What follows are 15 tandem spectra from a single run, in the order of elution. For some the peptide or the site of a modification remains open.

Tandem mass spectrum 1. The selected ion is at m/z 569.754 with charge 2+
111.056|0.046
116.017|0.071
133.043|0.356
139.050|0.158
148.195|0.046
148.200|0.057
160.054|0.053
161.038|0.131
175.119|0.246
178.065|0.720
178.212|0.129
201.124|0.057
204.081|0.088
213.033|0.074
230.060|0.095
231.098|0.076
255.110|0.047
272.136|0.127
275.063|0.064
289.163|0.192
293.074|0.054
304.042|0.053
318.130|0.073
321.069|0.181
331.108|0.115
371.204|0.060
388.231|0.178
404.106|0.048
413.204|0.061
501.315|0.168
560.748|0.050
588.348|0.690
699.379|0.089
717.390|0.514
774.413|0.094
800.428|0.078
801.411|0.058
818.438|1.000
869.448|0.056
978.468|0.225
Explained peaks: no ion series assigned
Potential peptides: no reliable match
Observed mass: 1137.493 Da

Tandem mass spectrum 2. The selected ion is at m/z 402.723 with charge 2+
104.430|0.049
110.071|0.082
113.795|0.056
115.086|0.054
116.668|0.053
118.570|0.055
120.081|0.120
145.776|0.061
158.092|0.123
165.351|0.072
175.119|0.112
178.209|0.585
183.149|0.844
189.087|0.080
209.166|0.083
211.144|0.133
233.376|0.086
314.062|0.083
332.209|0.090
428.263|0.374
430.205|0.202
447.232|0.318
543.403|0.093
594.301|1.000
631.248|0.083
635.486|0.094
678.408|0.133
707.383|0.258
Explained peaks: no ion series assigned
Potential peptides: not identified
Observed mass: 803.431 Da

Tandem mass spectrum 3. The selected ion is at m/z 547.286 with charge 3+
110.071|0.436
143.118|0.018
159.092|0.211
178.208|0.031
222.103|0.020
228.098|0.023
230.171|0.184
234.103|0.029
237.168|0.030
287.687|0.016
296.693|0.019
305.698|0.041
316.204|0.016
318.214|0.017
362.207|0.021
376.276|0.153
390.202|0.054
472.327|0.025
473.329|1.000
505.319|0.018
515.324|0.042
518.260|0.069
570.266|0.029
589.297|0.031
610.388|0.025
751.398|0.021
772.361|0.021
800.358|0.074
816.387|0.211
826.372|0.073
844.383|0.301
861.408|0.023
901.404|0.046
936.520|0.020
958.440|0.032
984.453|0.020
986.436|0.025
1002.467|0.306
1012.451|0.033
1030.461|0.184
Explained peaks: no ion series assigned
Potential peptides: not identified
Observed mass: 1638.836 Da

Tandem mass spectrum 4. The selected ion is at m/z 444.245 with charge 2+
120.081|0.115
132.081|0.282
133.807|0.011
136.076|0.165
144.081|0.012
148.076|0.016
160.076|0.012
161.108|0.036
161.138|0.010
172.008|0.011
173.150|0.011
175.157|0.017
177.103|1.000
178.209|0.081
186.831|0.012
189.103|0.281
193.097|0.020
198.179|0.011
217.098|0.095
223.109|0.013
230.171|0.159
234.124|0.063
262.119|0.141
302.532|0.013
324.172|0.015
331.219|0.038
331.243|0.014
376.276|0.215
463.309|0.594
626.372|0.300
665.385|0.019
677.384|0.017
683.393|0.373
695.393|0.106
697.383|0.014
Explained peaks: no ion series assigned
Potential peptides: unknown
Observed mass: 886.475 Da

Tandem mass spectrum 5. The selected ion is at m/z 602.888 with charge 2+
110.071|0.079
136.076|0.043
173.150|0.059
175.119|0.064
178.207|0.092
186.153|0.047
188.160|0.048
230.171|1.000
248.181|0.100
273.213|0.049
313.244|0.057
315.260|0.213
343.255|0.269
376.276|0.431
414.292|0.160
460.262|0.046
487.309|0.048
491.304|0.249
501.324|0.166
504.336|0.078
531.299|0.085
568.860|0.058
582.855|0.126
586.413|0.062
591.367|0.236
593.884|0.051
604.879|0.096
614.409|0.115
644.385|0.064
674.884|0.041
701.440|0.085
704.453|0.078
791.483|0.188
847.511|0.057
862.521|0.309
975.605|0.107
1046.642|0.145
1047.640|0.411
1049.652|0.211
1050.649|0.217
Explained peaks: 376.276: y1, 504.336: y2, 591.367: y3, 704.453: y4, 791.483: y5, 862.521: y6, 343.255: b1, 414.292: b2, 501.324: b3, 614.409: b4, 701.440: b5, 487.309: y2-NH3, 315.260: a1, 586.413: a4, 593.884: p-H2O++, 230.171: whole tag
Potential peptides:
1. [+229.1629]-IASLSQK[+229.1629] - fairly high
Intensity explained: 58%
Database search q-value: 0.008
Observed mass: 1203.761 Da

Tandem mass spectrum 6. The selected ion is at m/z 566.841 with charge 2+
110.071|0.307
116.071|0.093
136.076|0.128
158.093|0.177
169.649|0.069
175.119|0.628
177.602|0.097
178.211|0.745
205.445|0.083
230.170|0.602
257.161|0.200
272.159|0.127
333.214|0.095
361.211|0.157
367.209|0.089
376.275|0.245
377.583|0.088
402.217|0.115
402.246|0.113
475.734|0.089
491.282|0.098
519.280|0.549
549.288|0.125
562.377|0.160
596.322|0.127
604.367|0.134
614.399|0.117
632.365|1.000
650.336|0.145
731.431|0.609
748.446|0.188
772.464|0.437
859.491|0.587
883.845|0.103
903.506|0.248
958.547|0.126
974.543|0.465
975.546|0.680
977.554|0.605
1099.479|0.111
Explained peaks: 175.119: y1, 402.246: y3, 614.399: y5, 772.464: y7, 361.211: b1, 519.280: b3, 632.365: b4, 731.431: b5, 859.491: b6, 158.093: y1-NH3, 257.161: y2-NH3, 333.214: a1, 491.282: a3, 604.367: a4, 272.159: internal-SAL, 230.170: whole tag
Potential peptides:
1. [+229.1629]-MSALVQVR - fairly high
Intensity explained: 52%
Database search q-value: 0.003
Observed mass: 1131.667 Da

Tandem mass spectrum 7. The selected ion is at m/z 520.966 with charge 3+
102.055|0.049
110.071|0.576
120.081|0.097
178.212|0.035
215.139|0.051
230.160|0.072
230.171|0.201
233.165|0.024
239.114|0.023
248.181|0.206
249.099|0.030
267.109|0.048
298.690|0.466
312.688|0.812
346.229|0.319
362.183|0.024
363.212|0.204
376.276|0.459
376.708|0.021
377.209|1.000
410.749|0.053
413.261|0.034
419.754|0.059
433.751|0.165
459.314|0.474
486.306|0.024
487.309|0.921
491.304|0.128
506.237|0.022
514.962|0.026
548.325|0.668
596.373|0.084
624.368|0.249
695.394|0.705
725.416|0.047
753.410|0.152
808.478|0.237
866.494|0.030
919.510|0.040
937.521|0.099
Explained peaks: no ion series assigned
Potential peptides: not identified
Observed mass: 1559.876 Da

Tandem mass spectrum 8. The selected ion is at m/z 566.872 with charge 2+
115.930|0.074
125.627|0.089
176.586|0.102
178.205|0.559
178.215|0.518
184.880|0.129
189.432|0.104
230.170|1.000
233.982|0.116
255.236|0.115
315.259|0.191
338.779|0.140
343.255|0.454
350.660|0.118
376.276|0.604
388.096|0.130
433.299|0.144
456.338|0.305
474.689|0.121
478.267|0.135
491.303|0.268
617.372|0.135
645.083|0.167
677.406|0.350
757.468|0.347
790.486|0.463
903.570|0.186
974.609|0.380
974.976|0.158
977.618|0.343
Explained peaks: no ion series assigned
Potential peptides: no peptide assigned
Observed mass: 1131.729 Da

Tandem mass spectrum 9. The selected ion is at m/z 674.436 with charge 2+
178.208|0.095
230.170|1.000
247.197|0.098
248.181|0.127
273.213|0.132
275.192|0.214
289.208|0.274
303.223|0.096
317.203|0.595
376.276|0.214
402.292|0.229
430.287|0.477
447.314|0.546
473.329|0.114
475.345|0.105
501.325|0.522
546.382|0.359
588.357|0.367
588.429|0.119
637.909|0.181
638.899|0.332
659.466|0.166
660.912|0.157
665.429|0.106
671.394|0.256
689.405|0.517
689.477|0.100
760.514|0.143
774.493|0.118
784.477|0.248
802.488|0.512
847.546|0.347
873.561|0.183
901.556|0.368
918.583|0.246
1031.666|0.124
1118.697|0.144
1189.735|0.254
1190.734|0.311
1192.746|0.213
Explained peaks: 376.276: y1, 546.382: y3, 659.466: y4, 760.514: y5, 847.546: y6, 501.325: b3, 588.357: b4, 689.405: b5, 802.488: b6, 671.394: b5-H2O, 784.477: b6-H2O, 473.329: a3, 774.493: a6, 665.429: p-H2O++, 230.170: whole tag
Potential peptides:
1. [+229.1629]-GTLSTLGIK[+229.1629] - medium
Observed mass: 1346.857 Da

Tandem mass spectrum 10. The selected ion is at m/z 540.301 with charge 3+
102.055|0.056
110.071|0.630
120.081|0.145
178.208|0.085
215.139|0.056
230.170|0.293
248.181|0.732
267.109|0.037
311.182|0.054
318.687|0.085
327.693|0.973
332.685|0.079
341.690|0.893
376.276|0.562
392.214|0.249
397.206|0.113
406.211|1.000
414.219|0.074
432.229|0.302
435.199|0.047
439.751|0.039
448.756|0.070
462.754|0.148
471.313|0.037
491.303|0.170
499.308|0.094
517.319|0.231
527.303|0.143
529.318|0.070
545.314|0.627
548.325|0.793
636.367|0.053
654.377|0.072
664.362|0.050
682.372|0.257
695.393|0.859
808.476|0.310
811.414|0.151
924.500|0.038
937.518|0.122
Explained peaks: no ion series assigned
Potential peptides: no confident match
Observed mass: 1617.881 Da

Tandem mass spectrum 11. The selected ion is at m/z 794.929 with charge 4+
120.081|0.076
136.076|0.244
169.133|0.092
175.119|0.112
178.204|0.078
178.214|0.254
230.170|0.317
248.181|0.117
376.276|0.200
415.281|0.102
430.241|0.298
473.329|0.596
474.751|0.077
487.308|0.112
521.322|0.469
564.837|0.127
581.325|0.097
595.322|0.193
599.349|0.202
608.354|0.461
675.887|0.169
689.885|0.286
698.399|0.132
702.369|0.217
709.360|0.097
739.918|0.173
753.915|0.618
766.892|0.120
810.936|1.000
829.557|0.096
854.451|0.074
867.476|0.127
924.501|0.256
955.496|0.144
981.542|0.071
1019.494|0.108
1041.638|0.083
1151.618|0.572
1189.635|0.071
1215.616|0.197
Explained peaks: no ion series assigned
Potential peptides: unidentified
Observed mass: 3175.687 Da
Some peaks fit a peptide that may have been co-isolated: [+229.1629]-EK[+229.1629]LPDSSYQNINIPVTQNM[+15.9949]VPSAR (4+, m/z 794.68): 175.119: y1, 430.241: y4, 829.557: b3, 1019.494: y9, 1041.638: b5, 1215.616: y11

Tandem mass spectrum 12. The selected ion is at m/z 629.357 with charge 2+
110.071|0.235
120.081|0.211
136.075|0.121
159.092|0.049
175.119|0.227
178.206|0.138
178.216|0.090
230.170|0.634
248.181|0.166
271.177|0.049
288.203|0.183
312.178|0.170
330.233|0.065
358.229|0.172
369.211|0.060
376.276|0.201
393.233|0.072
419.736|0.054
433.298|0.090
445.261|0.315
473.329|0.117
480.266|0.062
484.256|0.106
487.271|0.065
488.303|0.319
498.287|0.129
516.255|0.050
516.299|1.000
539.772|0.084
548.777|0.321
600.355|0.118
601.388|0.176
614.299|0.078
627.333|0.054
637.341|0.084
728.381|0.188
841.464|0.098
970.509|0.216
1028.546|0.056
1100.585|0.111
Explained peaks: 175.119: y1, 288.203: y2, 393.233: b1, 480.266: b2, 627.333: b3, 728.381: b4, 841.464: b5, 970.509: b6, 271.177: y2-NH3, 120.081: imm(F), 136.075: imm(Y), 230.170: whole tag
Potential peptides:
1. [+229.1629]-YSFTIELR - fairly high
Intensity explained: 31%
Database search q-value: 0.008
Observed mass: 1256.699 Da

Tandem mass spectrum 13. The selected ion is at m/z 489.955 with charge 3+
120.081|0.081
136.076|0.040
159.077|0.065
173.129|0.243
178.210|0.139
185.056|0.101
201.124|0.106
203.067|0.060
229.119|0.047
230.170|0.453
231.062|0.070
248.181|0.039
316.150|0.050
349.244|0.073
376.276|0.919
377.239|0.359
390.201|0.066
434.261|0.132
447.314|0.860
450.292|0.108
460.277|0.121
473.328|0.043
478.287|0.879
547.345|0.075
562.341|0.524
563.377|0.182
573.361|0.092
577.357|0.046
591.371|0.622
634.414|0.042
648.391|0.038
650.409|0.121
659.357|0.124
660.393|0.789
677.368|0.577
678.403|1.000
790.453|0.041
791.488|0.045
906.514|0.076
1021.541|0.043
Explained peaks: no ion series assigned
Potential peptides: unassigned
Observed mass: 1466.843 Da

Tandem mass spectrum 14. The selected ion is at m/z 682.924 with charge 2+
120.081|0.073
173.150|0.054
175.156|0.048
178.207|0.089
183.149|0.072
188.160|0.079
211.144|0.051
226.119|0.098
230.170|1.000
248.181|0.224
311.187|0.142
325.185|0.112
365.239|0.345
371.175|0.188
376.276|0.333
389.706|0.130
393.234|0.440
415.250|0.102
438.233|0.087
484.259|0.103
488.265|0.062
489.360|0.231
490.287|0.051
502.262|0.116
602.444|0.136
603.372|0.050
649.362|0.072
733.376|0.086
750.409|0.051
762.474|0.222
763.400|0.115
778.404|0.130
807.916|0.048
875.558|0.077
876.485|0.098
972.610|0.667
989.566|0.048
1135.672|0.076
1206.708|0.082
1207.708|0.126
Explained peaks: 376.276: y1, 489.360: y2, 602.444: y3, 762.474: y4, 875.558: y5, 972.610: y6, 393.234: b1, 490.287: b2, 603.372: b3, 763.400: b4, 876.485: b5, 989.566: b6, 365.239: a1, 183.149: internal-PL-CO, 211.144: internal-PL, 371.175: internal-PLC[+57.0215], 484.259: internal-PLC[+57.0215]I, 230.170: whole tag
Potential peptides:
1. [+229.1629]-YPLC[+57.0215]IIK[+229.1629] - fairly high
Intensity explained: 67%
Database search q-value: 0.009
Observed mass: 1363.833 Da

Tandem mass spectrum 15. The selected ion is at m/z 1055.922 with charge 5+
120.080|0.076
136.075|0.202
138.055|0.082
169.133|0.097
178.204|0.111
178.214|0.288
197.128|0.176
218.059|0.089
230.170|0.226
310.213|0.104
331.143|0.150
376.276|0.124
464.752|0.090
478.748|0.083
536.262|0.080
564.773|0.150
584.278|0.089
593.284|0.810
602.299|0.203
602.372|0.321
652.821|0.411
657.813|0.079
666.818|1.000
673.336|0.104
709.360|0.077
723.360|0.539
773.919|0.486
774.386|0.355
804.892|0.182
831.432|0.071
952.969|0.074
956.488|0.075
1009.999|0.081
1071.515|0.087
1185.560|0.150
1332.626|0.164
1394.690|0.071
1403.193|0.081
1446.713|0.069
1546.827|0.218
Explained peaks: no ion series assigned
Potential peptides: unknown
Observed mass: 5274.574 Da

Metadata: In terms of species, the sample is from Felis catus. Automated serum protein digestion on a liquid handler; nano RP-LC (C18, 50 cm, 180 min) on Orbitrap Fusion Lumos, positive DDA with HCD; cohort 2 used Vanquish Neo and FAIMS Pro (CV -45/-60/-75 V). Digestion of the proteins employed trypsin. Tandem mass spectra were obtained on Orbitrap Fusion Lumos.